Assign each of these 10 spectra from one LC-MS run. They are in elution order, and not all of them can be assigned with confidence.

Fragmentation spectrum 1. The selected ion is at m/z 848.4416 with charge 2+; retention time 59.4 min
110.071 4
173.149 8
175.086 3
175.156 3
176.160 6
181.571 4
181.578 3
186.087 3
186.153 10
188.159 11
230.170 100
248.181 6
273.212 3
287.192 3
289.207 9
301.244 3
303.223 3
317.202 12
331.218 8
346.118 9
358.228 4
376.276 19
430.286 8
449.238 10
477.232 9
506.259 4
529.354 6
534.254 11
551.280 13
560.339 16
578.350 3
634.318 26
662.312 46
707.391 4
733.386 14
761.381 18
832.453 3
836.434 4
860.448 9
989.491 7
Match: [TMT6plex]-SC[Carbamidomethyl]GQVVEEW[Oxidation]K[TMT6plex]
Confidence: 0.90
Share of listed intensity explained: 75%
Neutral mass: 1694.869 Da
Peak assignments:
110.071 4 n/a
173.149 8 n/a
175.086 3 n/a
175.156 3 n/a
176.160 6 n/a
181.571 4 n/a
181.578 3 n/a
186.087 3 n/a
186.153 10 n/a
188.159 11 n/a
230.170 100 cleaved tag
248.181 6 n/a
273.212 3 n/a
287.192 3 n/a
289.207 9 a1
301.244 3 n/a
303.223 3 n/a
317.202 12 b1
331.218 8 n/a
346.118 9 int C[Carbamidomethyl]GQ
358.228 4 n/a
376.276 19 y1
430.286 8 n/a
449.238 10 a2
477.232 9 b2
506.259 4 a3
529.354 6 n/a
534.254 11 b3
551.280 13 n/a
560.339 16 y2-H2O
578.350 3 y2
634.318 26 a4
662.312 46 b4
707.391 4 y3
733.386 14 a5
761.381 18 b5
832.453 3 a6
836.434 4 y4
860.448 9 b6
989.491 7 b7

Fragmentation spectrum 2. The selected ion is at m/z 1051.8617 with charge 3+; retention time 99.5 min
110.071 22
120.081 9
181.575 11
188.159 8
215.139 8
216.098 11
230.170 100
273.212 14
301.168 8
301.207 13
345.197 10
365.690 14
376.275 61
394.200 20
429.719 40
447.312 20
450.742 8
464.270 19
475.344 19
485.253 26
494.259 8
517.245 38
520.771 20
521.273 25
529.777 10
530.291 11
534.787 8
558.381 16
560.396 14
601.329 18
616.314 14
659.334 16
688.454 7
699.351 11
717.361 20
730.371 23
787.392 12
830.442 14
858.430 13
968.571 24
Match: [TMT6plex]-YHEQLSVAEITNAC[Carbamidomethyl]FEPANQM[Oxidation]VK[TMT6plex]
Confidence: 0.85
Next best: other (prob. 0.15)
Share of listed intensity explained: 47%
Neutral mass: 3152.563 Da
Peak assignments:
110.071 22 imm(H)
120.081 9 imm(F)
181.575 11 n/a
188.159 8 n/a
215.139 8 n/a
216.098 11 n/a
230.170 100 cleaved tag
273.212 14 n/a
301.168 8 n/a
301.207 13 n/a
345.197 10 n/a
365.690 14 n/a
376.275 61 y1
394.200 20 b4²⁺
429.719 40 n/a
447.312 20 n/a
450.742 8 b5²⁺
464.270 19 n/a
475.344 19 y2
485.253 26 b6-H2O²⁺
494.259 8 b6²⁺
517.245 38 n/a
520.771 20 n/a
521.273 25 n/a
529.777 10 n/a
530.291 11 b2
534.787 8 b7-H2O²⁺
558.381 16 y3-CH4SO
560.396 14 n/a
601.329 18 n/a
616.314 14 n/a
659.334 16 b3
688.454 7 n/a
699.351 11 n/a
717.361 20 n/a
730.371 23 n/a
787.392 12 b4
830.442 14 n/a
858.430 13 n/a
968.571 24 y7-CH4SO

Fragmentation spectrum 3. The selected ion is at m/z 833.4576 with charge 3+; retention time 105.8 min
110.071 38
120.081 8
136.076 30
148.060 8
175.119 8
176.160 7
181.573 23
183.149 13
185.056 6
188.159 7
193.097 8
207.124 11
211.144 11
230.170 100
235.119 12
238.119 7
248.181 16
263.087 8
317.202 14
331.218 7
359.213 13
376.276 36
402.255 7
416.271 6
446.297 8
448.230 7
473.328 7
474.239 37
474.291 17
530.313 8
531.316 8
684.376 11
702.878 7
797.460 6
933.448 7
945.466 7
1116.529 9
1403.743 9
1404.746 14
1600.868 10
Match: [TMT6plex]-EDPLLTPVPASEN[Deamidated]PFREK[TMT6plex]
Confidence: 0.40
Next best: [TMT6plex]-EDPLLTPVPASENPFREK[TMT6plex] with an M+1 precursor (prob. 0.05); other (prob. 0.55)
The 1 Da shift has two readings: isotope or deamidation.
Neutral mass: 2497.351 Da
Peak assignments (best match):
110.071 38 n/a
120.081 8 imm(F)
136.076 30 n/a
148.060 8 n/a
175.119 8 n/a
176.160 7 n/a
181.573 23 n/a
183.149 13 n/a
185.056 6 n/a
188.159 7 n/a
193.097 8 n/a
207.124 11 n/a
211.144 11 n/a
230.170 100 cleaved tag
235.119 12 n/a
238.119 7 n/a
248.181 16 n/a
263.087 8 n/a
317.202 14 n/a
331.218 7 n/a
359.213 13 b1
376.276 36 y1
402.255 7 n/a
416.271 6 n/a
446.297 8 n/a
448.230 7 n/a
473.328 7 n/a
474.239 37 b2
474.291 17 n/a
530.313 8 n/a
531.316 8 n/a
684.376 11 b4
702.878 7 n/a
797.460 6 b5
933.448 7 n/a
945.466 7 n/a
1116.529 9 n/a
1403.743 9 n/a
1404.746 14 n/a
1600.868 10 n/a

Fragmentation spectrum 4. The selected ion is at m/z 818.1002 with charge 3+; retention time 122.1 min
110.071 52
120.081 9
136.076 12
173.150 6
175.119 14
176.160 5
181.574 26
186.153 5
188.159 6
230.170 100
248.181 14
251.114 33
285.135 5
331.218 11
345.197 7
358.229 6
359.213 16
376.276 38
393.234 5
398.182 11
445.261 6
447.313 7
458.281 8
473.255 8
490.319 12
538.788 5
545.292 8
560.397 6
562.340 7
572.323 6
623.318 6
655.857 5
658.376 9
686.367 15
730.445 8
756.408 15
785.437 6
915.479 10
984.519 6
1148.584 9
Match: [TMT6plex]-Q[Deamidated]WLQEIDRYASENVNK[TMT6plex]
Confidence: 0.75
Next best: other (prob. 0.25)
Neutral mass: 2451.279 Da
Peak assignments:
110.071 52 n/a
120.081 9 n/a
136.076 12 imm(Y)
173.150 6 n/a
175.119 14 n/a
176.160 5 n/a
181.574 26 n/a
186.153 5 n/a
188.159 6 n/a
230.170 100 cleaved tag
248.181 14 n/a
251.114 33 n/a
285.135 5 n/a
331.218 11 a1
345.197 7 n/a
358.229 6 n/a
359.213 16 b1
376.276 38 y1
393.234 5 n/a
398.182 11 n/a
445.261 6 n/a
447.313 7 n/a
458.281 8 n/a
473.255 8 n/a
490.319 12 y2
538.788 5 n/a
545.292 8 b2
560.397 6 n/a
562.340 7 n/a
572.323 6 n/a
623.318 6 n/a
655.857 5 n/a
658.376 9 b3
686.367 15 n/a
730.445 8 n/a
756.408 15 n/a
785.437 6 n/a
915.479 10 b5
984.519 6 n/a
1148.584 9 n/a

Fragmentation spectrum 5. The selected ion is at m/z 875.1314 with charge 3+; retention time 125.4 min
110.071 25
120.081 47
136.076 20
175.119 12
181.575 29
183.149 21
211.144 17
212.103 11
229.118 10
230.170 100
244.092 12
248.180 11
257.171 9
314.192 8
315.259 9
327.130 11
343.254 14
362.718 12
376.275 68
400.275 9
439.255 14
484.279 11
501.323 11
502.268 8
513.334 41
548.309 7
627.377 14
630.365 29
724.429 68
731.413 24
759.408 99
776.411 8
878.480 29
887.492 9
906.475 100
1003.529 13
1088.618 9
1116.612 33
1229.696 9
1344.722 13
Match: unassigned
Neutral mass: 2622.372 Da

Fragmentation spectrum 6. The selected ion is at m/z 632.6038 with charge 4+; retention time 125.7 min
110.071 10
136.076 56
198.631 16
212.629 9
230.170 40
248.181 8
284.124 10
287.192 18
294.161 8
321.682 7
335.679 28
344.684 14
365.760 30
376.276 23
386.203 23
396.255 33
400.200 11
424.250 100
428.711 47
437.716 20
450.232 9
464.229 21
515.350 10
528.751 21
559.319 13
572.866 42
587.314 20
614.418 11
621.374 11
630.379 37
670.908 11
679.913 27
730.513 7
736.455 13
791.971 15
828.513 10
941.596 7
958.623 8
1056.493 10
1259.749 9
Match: [TMT6plex]-GHYTE[Dehydrated]GAELVDSVLDVVRK[TMT6plex]
Confidence: 0.50
Next best: [TMT6plex]-GHYT[Dehydrated]EGAELVDSVLDVVRK[TMT6plex] (prob. 0.35); other (prob. 0.15)
Positional isomers that this scan does not fully resolve.
Neutral mass: 2526.386 Da
Peak assignments (best match):
110.071 10 imm(H)
136.076 56 imm(Y)
198.631 16 n/a
212.629 9 b2²⁺
230.170 40 cleaved tag
248.181 8 n/a
284.124 10 n/a
287.192 18 b1
294.161 8 b3²⁺
321.682 7 n/a
335.679 28 b4-H2O²⁺
344.684 14 b4²⁺
365.760 30 y4²⁺
376.276 23 y1
386.203 23 n/a
396.255 33 a2
400.200 11 b5²⁺
424.250 100 b2
428.711 47 b6²⁺
437.716 20 n/a
450.232 9 n/a
464.229 21 b7²⁺
515.350 10 y2-NH3
528.751 21 b8²⁺
559.319 13 a3
572.866 42 y8²⁺
587.314 20 b3
614.418 11 y3-NH3
621.374 11 y9-H2O²⁺
630.379 37 y9²⁺
670.908 11 y10-H2O²⁺
679.913 27 y10²⁺
730.513 7 y4
736.455 13 y11²⁺
791.971 15 y12-H2O²⁺
828.513 10 y5-NH3
941.596 7 y6-NH3
958.623 8 y6
1056.493 10 b8
1259.749 9 y9

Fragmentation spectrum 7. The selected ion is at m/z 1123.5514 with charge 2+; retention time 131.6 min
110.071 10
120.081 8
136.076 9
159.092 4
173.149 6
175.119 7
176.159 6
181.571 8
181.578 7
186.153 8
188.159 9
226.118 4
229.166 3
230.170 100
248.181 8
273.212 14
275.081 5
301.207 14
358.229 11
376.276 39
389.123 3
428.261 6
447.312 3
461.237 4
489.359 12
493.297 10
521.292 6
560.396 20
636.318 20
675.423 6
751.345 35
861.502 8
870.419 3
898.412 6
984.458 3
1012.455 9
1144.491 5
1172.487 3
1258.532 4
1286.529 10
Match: [TMT6plex]-AGYDDFNC[Carbamidomethyl]NVWDALK[TMT6plex]
Confidence: 0.99
Share of listed intensity explained: 80%
Neutral mass: 2245.088 Da
Peak assignments:
110.071 10 n/a
120.081 8 imm(F)
136.076 9 imm(Y)
159.092 4 imm(W)
173.149 6 n/a
175.119 7 n/a
176.159 6 n/a
181.571 8 n/a
181.578 7 n/a
186.153 8 n/a
188.159 9 n/a
226.118 4 n/a
229.166 3 n/a
230.170 100 cleaved tag
248.181 8 n/a
273.212 14 a1
275.081 5 int NC[Carbamidomethyl]
301.207 14 b1
358.229 11 b2
376.276 39 y1
389.123 3 int NC[Carbamidomethyl]N
428.261 6 n/a
447.312 3 n/a
461.237 4 n/a
489.359 12 y2
493.297 10 a3
521.292 6 b3
560.396 20 y3
636.318 20 b4
675.423 6 y4
751.345 35 b5
861.502 8 y5
870.419 3 a6
898.412 6 b6
984.458 3 a7
1012.455 9 b7
1144.491 5 a8
1172.487 3 b8
1258.532 4 a9
1286.529 10 b9

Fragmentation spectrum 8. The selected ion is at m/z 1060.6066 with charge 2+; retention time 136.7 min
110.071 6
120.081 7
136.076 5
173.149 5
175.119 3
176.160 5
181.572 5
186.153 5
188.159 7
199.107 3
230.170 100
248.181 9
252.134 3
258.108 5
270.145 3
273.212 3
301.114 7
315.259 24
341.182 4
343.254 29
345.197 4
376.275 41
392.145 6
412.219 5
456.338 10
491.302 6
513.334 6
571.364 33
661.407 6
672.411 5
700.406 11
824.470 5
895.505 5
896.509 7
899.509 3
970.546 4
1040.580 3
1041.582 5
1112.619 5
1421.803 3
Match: [TMT6plex]-VINEP[Oxidation]TAAALAYGLDK[TMT6plex]
Confidence: 0.60
Next best: [TMT6plex]-VIENP[Oxidation]TAAALAYGLDK[TMT6plex] (prob. 0.05); other (prob. 0.35)
The order of two neighbouring residues is in doubt.
Neutral mass: 2119.199 Da
Peak assignments (best match):
110.071 6 n/a
120.081 7 n/a
136.076 5 imm(Y)
173.149 5 n/a
175.119 3 n/a
176.160 5 n/a
181.572 5 n/a
186.153 5 n/a
188.159 7 n/a
199.107 3 n/a
230.170 100 cleaved tag
248.181 9 n/a
252.134 3 n/a
258.108 5 n/a
270.145 3 n/a
273.212 3 n/a
301.114 7 n/a
315.259 24 n/a
341.182 4 n/a
343.254 29 n/a
345.197 4 n/a
376.275 41 y1
392.145 6 n/a
412.219 5 n/a
456.338 10 n/a
491.302 6 y2
513.334 6 n/a
571.364 33 n/a
661.407 6 y4
672.411 5 n/a
700.406 11 n/a
824.470 5 y5
895.505 5 y6
896.509 7 n/a
899.509 3 b6
970.546 4 b7
1040.580 3 n/a
1041.582 5 b8
1112.619 5 b9
1421.803 3 n/a

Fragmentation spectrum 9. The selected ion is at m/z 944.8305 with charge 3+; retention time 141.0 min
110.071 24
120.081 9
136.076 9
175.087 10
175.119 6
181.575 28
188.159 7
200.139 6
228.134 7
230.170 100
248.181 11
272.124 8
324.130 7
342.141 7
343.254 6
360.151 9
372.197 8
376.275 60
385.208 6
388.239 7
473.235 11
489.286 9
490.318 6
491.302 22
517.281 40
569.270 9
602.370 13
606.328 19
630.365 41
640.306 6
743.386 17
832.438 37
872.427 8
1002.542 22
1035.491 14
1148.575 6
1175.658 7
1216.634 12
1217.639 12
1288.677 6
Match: [TMT6plex]-GTELW[Oxidation]LGVDALGLNIYEHDDK[TMT6plex]
Confidence: 0.90
Share of listed intensity explained: 78%
Neutral mass: 2831.470 Da
Peak assignments:
110.071 24 imm(H)
120.081 9 n/a
136.076 9 imm(Y)
175.087 10 n/a
175.119 6 n/a
181.575 28 n/a
188.159 7 n/a
200.139 6 int LN-CO
228.134 7 int LN
230.170 100 cleaved tag
248.181 11 n/a
272.124 8 int GVD
324.130 7 n/a
342.141 7 n/a
343.254 6 n/a
360.151 9 n/a
372.197 8 y4²⁺
376.275 60 y1
385.208 6 int LGVD
388.239 7 b2
473.235 11 n/a
489.286 9 a3
490.318 6 n/a
491.302 22 y2
517.281 40 b3
569.270 9 n/a
602.370 13 a4
606.328 19 y3
630.365 41 b4
640.306 6 n/a
743.386 17 y4
832.438 37 b5
872.427 8 y5
1002.542 22 b7
1035.491 14 y6
1148.575 6 y7
1175.658 7 n/a
1216.634 12 b9
1217.639 12 b9 M+1
1288.677 6 n/a

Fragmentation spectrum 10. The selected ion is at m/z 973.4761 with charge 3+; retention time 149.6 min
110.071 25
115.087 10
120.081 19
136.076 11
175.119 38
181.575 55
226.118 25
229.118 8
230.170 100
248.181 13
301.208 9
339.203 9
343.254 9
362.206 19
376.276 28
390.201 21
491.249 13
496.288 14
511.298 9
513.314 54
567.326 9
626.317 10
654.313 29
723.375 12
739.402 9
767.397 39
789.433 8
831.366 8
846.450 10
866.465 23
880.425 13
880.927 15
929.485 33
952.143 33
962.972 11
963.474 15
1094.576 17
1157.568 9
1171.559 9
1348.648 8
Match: [TMT6plex]-C[Carbamidomethyl]TYLVLDEADRMLDM[Oxidation]GFEPQIR with an M+1 precursor
Confidence: 0.95
Next best: [TMT6plex]-C[Carbamidomethyl]TYLVLDEADRM[Oxidation]LDMGFEPQIR with an M+1 precursor (prob. 0.05)
Positional isomers that this scan does not fully resolve.
Share of listed intensity explained: 66%
Neutral mass: 2917.406 Da (M+1 peak)
Peak assignments (best match):
110.071 25 n/a
115.087 10 n/a
120.081 19 imm(F)
136.076 11 imm(Y)
175.119 38 y1
181.575 55 n/a
226.118 25 int PQ
229.118 8 int LD
230.170 100 cleaved tag
248.181 13 n/a
301.208 9 n/a
339.203 9 int PQI
343.254 9 n/a
362.206 19 a1
376.276 28 n/a
390.201 21 b1
491.249 13 b2
496.288 14 y4-NH3
511.298 9 n/a
513.314 54 y4
567.326 9 n/a
626.317 10 a3
654.313 29 b3
723.375 12 n/a
739.402 9 a4
767.397 39 b4
789.433 8 y6
831.366 8 n/a
846.450 10 y7
866.465 23 b5
880.425 13 n/a
880.927 15 n/a
929.485 33 y8-CH4SO
952.143 33 n/a
962.972 11 b14²⁺
963.474 15 b14²⁺ M+1
1094.576 17 b7
1157.568 9 n/a
1171.559 9 n/a
1348.648 8 n/a

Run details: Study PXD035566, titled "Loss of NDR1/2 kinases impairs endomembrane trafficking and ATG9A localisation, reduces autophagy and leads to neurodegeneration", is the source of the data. Species: Mus musculus. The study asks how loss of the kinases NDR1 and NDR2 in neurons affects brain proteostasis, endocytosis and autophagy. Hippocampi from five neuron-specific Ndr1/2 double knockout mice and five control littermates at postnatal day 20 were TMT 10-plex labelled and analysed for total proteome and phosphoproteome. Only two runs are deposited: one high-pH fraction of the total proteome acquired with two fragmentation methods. Hippocampus lysis, trypsin digestion, TMT 10-plex labelling, pooling, C18 cleanup, sequential TiO2/Fe-NTA phosphoenrichment (flow-through for total proteome), high-pH reversed-phase fractionation; DDA on Orbitrap Eclipse with HCD MS2 or SPS MS3. Recorded for this sample: strain: C57BL/6J background; material: hippocampus; time: postnatal day 20; extract: total proteome (phospho-enrichment flow-through), high-pH reversed-phase fraction; tmt mix: 5 control and 5 Ndr1/2 double knockout hippocampi; fraction: high-pH fraction 4. Protein digestion was performed with trypsin. Fragmentation was carried out by HCD, with Orbitrap Eclipse as the instrument.